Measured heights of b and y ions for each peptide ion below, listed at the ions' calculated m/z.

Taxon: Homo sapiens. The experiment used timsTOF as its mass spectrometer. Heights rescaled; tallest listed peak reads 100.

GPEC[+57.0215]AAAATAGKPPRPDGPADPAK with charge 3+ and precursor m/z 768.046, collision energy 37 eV
315.203|68 "y3"
444.155|75 "b4"
501.267|63 "y5"
515.192|67 "b5"
609.317|98 "y12^2+"
655.341|38 "y7"
657.266|40 "b7"
787.918|39 "y16^2+"
858.955|69 "y18^2+"
867.421|10 "y9"
929.992|53 "y20^2+"
1074.529|69 "y22^2+"
1078.513|100 "b23^2+"
1085.504|34 "b12"
1120.575|33 "y11"

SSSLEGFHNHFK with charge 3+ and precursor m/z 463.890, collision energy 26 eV
423.193|55 "b8^2+"
431.240|54 "y3"
443.720|42 "y7^2+"
508.241|79 "y8^2+"
545.283|38 "y4"
564.783|60 "y9^2+"
608.299|67 "y10^2+"
651.815|100 "y11^2+"
682.342|49 "y5"
829.410|90 "y6"
886.432|27 "y7"
1015.474|44 "y8"

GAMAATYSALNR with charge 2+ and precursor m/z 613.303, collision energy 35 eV
260.106|45 "b3"
331.143|44 "b4"
402.181|36 "b5"
402.246|20 "y3"
473.283|27 "y4"
560.315|72 "y5"
723.378|41 "y6"
824.426|88 "y7"
895.463|100 "y8"
966.500|27 "y9"
1097.541|38 "y10"